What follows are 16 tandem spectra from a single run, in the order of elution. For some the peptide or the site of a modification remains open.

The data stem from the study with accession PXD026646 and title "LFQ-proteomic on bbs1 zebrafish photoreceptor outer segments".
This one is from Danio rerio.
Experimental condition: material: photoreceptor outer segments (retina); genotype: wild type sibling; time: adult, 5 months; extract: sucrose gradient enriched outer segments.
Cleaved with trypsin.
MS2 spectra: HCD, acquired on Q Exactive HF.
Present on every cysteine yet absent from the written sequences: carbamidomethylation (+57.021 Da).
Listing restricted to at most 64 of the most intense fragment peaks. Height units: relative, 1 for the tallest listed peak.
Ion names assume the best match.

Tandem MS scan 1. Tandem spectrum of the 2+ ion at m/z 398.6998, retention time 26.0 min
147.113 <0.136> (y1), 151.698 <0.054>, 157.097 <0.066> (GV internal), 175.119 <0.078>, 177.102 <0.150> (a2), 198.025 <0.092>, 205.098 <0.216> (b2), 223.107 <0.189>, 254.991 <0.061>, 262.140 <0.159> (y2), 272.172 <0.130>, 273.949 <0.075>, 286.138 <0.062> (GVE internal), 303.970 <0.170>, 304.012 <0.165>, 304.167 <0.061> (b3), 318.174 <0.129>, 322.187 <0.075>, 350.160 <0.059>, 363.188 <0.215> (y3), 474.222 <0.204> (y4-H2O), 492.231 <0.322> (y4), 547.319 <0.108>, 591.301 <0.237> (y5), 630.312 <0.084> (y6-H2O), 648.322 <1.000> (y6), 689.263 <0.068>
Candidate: FGVETDK isolated at M+1, probability 0.99

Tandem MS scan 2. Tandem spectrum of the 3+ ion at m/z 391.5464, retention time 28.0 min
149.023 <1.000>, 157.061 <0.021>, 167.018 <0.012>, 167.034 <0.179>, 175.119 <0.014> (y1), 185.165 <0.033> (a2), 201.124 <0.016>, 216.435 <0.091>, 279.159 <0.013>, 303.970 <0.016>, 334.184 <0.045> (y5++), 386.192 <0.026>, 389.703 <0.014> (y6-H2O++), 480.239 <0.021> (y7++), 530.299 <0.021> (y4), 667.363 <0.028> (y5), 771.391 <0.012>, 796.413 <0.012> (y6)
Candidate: LVYEHNLQR isolated at M+1, probability 0.90

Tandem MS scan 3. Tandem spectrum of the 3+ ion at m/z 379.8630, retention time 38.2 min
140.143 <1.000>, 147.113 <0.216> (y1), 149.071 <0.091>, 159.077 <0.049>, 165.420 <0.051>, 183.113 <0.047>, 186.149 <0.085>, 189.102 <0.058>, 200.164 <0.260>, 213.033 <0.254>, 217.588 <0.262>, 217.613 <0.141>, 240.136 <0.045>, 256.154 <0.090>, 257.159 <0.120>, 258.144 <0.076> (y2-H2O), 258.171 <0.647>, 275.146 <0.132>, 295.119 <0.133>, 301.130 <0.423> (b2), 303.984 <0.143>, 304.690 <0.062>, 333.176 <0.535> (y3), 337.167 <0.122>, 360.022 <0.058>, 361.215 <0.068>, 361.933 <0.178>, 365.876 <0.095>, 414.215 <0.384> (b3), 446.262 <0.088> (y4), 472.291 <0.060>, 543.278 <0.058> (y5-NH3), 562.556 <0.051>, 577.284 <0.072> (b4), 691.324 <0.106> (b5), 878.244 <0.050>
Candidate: YHIYNIGEK isolated at M+1, probability 0.99

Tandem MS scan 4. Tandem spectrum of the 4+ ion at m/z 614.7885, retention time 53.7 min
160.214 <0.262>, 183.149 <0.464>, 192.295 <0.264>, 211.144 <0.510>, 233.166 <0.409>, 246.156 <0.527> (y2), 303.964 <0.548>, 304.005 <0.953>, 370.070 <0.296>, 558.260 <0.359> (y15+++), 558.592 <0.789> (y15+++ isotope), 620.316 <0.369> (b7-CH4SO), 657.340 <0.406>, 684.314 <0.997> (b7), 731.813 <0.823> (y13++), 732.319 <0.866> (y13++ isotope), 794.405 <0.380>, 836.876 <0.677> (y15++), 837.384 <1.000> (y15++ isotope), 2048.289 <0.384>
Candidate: HIM[Oxidation]SAAGVPIIEGYHGDDQSDAR isolated at M+1, probability 0.60; or anything else, probability 0.40

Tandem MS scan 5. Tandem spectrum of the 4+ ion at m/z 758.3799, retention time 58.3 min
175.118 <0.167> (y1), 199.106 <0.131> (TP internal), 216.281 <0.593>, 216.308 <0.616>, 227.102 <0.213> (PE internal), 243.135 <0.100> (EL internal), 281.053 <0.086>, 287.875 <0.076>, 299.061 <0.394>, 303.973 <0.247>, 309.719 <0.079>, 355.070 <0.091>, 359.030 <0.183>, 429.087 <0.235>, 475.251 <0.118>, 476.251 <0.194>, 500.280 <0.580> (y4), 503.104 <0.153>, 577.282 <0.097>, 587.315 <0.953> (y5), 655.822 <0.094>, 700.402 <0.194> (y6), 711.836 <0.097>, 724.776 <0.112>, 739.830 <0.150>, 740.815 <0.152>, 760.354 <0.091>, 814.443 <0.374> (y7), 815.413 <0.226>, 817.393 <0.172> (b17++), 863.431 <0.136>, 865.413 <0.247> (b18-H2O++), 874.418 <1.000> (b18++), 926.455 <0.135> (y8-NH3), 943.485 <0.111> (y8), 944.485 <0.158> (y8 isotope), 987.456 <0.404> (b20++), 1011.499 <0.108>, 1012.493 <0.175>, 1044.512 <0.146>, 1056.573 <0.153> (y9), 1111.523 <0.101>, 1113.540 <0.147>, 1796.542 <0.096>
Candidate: KTPEGSASPVQGQHGATNPELENLSPLDR isolated at M+1, probability 0.90

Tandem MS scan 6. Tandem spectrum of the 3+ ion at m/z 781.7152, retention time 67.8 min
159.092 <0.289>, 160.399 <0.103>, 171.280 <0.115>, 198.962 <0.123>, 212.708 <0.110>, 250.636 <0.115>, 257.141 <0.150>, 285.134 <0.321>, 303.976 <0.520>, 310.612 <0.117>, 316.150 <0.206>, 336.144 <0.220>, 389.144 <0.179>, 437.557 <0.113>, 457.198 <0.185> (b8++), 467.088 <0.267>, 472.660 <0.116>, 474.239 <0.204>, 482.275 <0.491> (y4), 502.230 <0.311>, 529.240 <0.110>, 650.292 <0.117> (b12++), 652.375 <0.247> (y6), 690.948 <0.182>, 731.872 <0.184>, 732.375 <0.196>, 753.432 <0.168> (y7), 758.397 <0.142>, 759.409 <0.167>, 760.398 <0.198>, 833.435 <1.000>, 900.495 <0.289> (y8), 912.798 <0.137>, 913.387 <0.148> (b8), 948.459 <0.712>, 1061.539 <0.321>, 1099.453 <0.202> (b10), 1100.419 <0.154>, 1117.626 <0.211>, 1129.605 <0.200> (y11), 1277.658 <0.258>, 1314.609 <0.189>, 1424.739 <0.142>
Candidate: HSDVNM[Oxidation]NVGELSAAFTAVPTHK isolated at M+2, probability 0.90

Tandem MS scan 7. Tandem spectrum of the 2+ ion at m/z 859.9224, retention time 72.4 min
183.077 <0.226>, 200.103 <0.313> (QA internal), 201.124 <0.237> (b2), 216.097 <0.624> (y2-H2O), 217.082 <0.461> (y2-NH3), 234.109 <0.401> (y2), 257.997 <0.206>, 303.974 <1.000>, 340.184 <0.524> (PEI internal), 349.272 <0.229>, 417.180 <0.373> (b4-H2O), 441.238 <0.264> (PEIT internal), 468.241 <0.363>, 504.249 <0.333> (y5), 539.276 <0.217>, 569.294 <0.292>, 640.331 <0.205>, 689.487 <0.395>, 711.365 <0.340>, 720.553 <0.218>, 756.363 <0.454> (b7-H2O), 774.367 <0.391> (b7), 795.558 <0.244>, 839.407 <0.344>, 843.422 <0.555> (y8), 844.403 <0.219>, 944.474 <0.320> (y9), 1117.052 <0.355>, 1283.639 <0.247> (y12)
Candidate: SLSM[Oxidation]PEITPLEQAAQS isolated at M+1, probability 0.90

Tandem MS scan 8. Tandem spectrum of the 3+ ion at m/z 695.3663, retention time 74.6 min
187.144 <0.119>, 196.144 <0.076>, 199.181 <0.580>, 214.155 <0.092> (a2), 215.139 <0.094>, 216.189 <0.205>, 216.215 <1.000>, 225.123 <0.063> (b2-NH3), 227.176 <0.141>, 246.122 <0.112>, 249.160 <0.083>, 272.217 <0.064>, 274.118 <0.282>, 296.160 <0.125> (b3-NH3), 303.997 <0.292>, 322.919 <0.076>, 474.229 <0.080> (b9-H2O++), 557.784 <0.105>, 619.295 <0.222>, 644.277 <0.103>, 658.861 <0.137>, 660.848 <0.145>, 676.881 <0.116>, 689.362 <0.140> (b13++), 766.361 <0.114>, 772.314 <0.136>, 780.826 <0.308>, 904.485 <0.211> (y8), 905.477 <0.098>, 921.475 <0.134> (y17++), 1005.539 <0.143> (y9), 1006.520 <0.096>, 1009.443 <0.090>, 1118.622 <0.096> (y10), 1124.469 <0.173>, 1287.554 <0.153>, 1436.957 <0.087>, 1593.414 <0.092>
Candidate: QLAAEDISHITPTQGFNIK isolated at M+1, probability 0.90

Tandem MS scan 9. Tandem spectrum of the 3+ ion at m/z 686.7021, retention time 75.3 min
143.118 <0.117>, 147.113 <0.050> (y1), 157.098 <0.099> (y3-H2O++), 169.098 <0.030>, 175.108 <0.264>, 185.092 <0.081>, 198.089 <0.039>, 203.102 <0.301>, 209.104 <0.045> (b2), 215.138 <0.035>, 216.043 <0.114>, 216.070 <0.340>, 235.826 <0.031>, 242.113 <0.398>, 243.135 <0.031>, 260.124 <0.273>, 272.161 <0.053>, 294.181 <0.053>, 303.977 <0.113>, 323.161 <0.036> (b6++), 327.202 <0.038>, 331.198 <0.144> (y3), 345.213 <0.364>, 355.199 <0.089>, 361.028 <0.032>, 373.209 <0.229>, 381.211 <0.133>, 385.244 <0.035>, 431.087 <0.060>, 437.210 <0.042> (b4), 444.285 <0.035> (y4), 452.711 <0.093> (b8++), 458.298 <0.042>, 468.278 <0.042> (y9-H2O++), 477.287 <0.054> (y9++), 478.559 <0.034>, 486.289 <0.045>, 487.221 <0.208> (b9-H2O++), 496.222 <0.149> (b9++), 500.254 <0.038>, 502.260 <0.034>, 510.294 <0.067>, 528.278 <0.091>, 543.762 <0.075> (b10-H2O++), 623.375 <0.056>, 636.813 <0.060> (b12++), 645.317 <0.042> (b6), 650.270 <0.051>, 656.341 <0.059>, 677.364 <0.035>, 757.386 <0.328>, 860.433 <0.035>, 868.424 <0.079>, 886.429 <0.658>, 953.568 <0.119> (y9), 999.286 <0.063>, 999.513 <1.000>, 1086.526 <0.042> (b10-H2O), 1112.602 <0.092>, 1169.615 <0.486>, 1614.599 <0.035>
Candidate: HAIDAHMQSIPAVLEIPSK isolated at M+1, probability 0.99

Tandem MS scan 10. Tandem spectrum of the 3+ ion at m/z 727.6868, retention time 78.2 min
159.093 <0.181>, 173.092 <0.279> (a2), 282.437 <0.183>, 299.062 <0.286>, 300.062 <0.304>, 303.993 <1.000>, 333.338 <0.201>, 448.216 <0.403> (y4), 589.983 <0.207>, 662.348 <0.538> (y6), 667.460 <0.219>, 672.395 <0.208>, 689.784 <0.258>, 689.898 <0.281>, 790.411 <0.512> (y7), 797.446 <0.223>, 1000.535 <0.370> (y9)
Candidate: EAGYNM[Oxidation]IHFTPLQTLGESR isolated at M+1, probability 0.60; or anything else, probability 0.40

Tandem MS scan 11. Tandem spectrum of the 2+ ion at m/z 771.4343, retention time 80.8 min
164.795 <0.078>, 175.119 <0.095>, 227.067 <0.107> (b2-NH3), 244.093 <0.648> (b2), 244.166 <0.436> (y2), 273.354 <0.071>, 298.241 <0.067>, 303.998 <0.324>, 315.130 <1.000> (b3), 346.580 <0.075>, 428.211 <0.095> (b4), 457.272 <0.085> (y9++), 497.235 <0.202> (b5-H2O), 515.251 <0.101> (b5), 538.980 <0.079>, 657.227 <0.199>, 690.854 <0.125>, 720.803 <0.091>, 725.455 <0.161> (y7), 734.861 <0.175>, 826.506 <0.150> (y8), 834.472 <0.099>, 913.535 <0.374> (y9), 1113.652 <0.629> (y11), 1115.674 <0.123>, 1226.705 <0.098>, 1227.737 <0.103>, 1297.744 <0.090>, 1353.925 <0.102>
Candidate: DQAISLSTGPLTIPK isolated at M+1, probability 0.99

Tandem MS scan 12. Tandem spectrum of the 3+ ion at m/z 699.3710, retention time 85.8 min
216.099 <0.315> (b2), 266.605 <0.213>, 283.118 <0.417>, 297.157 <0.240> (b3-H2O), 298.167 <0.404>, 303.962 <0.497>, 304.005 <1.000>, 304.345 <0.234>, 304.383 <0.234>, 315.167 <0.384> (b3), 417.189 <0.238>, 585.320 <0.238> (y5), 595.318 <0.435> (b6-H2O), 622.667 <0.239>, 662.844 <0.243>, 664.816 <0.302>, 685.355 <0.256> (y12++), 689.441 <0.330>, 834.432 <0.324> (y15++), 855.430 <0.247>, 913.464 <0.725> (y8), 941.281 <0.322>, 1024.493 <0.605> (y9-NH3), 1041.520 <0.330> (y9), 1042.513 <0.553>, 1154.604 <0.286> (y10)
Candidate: QSVLGQLTNIQNVDMGHLK isolated at M+1, probability 0.90

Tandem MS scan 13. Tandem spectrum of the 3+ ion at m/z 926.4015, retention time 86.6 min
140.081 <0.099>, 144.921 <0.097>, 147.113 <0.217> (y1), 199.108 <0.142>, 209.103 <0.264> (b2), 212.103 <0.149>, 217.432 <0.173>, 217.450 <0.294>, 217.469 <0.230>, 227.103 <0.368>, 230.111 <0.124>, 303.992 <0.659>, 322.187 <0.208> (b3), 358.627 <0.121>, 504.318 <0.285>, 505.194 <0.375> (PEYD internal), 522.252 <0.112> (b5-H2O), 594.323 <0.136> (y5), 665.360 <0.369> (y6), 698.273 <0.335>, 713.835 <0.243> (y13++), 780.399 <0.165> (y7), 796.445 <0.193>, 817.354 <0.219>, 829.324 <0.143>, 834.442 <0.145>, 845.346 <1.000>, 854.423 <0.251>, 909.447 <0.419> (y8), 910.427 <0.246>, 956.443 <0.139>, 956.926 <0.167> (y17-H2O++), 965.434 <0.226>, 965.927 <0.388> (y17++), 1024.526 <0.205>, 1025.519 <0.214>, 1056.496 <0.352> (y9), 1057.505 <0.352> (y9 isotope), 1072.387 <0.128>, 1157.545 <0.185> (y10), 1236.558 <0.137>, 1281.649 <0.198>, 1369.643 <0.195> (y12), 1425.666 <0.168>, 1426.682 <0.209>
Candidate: AHLSMCFPEYDGPN[Deamidated]TFEDAGNYIK, probability 0.85; or anything else, probability 0.15

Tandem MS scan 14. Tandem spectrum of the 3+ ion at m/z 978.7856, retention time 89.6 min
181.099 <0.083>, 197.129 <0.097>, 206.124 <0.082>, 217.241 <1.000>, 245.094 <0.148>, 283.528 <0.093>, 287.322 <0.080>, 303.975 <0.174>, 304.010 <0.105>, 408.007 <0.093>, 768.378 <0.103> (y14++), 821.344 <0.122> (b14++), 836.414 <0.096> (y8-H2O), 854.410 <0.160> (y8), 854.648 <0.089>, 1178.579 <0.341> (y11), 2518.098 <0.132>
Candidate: DTPILQCHGEMDPM[Oxidation]IPVQFGAMTAEK isolated at M+2, probability 0.50; or DTPILQCHGEM[Oxidation]DPMIPVQFGAMTAEK isolated at M+2, probability 0.10; or anything else, probability 0.40
These differ only in where the modification sits.

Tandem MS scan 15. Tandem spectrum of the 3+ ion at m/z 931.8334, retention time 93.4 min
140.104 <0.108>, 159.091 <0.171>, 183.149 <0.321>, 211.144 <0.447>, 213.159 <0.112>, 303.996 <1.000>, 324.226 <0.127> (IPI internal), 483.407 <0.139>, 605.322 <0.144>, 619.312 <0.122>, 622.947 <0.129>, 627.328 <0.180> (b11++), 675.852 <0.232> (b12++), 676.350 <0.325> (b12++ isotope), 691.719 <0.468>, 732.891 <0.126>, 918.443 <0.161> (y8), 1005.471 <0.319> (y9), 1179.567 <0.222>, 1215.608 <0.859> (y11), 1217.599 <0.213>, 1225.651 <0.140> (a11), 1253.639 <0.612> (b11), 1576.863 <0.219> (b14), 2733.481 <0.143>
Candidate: LTQDNRVESPIPILPLSTPDVETEK isolated at M+2, probability 0.90

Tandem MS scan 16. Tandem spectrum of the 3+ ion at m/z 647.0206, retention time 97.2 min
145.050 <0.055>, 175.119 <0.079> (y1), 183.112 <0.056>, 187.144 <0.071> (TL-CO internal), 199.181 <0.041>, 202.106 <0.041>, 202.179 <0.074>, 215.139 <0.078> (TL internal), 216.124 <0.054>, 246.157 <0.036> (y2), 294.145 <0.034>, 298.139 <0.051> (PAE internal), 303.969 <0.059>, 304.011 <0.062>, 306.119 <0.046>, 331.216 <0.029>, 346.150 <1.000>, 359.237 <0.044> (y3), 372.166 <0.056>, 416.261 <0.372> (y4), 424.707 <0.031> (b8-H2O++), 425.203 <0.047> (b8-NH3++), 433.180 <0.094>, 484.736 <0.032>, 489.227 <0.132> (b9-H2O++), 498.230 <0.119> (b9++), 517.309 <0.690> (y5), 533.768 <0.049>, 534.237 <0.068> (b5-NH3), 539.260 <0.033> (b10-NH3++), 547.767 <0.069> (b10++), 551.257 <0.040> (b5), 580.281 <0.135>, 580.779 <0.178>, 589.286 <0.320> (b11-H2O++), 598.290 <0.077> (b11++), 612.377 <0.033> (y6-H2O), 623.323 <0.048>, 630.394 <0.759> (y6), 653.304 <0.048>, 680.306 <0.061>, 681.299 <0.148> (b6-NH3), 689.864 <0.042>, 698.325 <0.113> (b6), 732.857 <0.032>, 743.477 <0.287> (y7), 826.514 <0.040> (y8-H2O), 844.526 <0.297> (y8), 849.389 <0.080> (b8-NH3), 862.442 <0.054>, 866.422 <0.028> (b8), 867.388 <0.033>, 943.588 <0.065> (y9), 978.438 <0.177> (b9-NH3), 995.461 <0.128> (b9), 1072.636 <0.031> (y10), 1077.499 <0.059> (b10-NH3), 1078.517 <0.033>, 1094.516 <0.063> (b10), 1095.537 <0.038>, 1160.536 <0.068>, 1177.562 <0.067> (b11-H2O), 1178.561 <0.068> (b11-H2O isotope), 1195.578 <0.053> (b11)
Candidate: QGLDHFPAEVTLLTGIAR isolated at M+1, probability 0.99